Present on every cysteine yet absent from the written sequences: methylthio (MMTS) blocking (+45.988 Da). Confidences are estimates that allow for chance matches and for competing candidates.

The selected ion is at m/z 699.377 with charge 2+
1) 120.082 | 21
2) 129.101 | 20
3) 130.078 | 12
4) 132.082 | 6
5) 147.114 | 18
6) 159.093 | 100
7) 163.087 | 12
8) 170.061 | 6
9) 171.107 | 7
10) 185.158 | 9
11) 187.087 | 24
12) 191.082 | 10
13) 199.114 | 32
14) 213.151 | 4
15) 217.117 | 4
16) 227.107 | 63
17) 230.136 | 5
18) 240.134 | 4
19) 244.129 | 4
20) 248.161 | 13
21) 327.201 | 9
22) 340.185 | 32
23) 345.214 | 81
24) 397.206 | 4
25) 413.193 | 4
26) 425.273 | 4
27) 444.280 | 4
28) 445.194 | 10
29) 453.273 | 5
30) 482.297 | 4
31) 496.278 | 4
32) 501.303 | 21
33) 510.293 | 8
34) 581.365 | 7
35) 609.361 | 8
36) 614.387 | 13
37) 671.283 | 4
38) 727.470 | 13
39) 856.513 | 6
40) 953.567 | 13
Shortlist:
#1 (pyro)-QFWPELIGVPTK: confident, 99%
Formula: C69H100N14O17
Calculated mass: 1396.7391 Da
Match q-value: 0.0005
Precursor neutral mass: 1396.739 Da
Residues whose order the peaks leave open: Q1-W3
Fragment assignments:
- imm. W, 159.09
- y3, 345.21
- int. PEL, 340.19
- imm. F, 120.08
- y5, 501.30
- y1-H2O, 129.10
- y1, 147.11
- y2, 248.16
- y9, 953.57
- y6, 614.39
- y7, 727.47
- y3-H2O, 327.20
- int. PELIG, 510.29
- int. PELIGV, 609.36
- y8, 856.51
- int. PELI, 453.27
- y4, 444.28
- b5, 671.28

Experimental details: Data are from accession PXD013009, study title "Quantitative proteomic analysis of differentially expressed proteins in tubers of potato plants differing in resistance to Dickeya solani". This one is from Solanum tuberosum. Conditions of this sample: material: tuber tissue. Proteins were cut into peptides with trypsin. Data were collected on Q Exactive.